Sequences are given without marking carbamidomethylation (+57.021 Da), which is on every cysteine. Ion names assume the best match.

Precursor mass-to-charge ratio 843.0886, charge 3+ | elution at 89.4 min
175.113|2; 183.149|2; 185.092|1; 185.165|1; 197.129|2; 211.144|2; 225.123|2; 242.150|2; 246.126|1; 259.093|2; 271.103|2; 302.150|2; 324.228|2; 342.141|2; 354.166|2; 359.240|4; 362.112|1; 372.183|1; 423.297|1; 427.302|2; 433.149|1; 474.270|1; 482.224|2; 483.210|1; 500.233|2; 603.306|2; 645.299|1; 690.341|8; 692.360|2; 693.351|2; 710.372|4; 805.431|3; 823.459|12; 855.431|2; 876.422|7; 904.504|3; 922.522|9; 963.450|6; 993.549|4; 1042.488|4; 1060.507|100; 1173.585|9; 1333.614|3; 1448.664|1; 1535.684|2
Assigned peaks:
ion	m/z
y3 +LAR	359.24
y4 +D	474.27
y5 +E	603.31
y6 +S	690.34
y7 +W	876.42
y8 +S	963.45
y8^2	482.22
y9 +P	1060.51
y10 +L	1173.59
y11 +C	1333.61
b2 +QL	242.15
b4 +EE	500.23
b6 +PL	710.37
b7 +I	823.46
b8 +V	922.52
b9 +A	993.55
y9-H2O	1042.49
b2-NH3	225.12
b3-NH3	354.17
b4-NH3	483.21
b6-H2O	692.36
b6-NH3	693.35
b7-H2O	805.43
b8-H2O	904.50
int. PL-CO	183.15
int. PS	185.09
int. PL	211.14
int. EE	259.09
int. PLI	324.23
int. SNC	362.11
int. PLIV	423.30
int. ASNC	433.15
Call: QLEEPLIVASNCLPSWSEDLAR
Estimated confidence: near certain
Mods: only the fixed ones; Calculated monoisotopic mass: 2526.2424 Da; Error: +0.6 ppm; Share of listed intensity explained: 91%; Source protein: HECT-type E3 ubiquitin transferase (SMACR_00686, A0A8S8ZV61); Position in protein: 1493-1514; Species: Sordaria macrospora; Order not fixed by the main ion series: Q1-L2, P5-L6, S10-N11, L20-R22

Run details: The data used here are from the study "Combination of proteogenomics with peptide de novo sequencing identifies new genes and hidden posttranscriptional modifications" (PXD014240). Material from Sordaria macrospora was analysed. Sample conditions: strain: R19027 (wild type); genotype: wild type; genome: PRJNA391581; material: mycelium; time: 7 days; medium: BMM liquid medium; method: trypsin digestion, pH 8. For digestion, trypsin was used.